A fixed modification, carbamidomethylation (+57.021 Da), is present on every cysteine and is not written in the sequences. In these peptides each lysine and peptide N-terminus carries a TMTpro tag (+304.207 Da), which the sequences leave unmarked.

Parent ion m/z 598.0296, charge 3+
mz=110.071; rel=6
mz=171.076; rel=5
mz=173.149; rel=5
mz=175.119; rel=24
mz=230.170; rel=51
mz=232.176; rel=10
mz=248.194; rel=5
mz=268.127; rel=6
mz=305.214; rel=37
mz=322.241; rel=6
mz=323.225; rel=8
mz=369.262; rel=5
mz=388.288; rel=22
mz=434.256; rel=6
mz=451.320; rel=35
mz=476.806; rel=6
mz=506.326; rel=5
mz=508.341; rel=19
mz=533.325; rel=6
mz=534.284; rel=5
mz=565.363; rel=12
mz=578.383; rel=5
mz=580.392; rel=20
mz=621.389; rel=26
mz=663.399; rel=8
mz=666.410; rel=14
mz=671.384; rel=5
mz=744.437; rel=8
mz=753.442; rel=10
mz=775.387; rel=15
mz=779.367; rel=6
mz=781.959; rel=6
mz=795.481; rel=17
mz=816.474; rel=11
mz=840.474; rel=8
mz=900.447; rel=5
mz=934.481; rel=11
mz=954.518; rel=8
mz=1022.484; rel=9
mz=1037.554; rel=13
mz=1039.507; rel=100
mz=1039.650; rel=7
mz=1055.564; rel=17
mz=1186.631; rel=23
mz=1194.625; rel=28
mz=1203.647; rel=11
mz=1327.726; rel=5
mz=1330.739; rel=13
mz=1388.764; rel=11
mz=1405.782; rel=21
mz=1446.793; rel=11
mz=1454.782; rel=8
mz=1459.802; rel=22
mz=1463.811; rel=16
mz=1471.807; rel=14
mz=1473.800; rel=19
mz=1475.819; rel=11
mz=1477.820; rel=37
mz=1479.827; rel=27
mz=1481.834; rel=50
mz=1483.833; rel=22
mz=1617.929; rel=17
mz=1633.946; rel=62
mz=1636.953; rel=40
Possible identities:
* KTNSSTNK (highly likely, 90%)
Modified residues: only the fixed ones; Monoisotopic mass: 1791.0672 Da; Intensity explained: 16%; Backbone bonds with an ion: 7 of 7; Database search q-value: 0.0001; From protein: von Willebrand factor A domain-containing protein 5A (Vwa5a, Q99KC8); Protein positions: 666-673; Organism: Mus musculus
Fragment annotation: 451.320 (y1+), 565.363 (y2+), 666.410 (y3+), 753.442 (y4+), 840.474 (y5+), 954.518 (y6+), 1055.564 (y7+), 369.262 (b1++), 476.806 (b3++), 671.384 (b7++), 1037.554 (y7-H2O+), 305.214 (whole tag)

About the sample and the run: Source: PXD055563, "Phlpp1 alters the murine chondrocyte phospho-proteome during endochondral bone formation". The sample under study is from Mus musculus. Experimental condition: material: chondrocytes; extract: total protein (unenriched); fraction: 04. Proteolysis: trypsin. MS used: Orbitrap Fusion Lumos.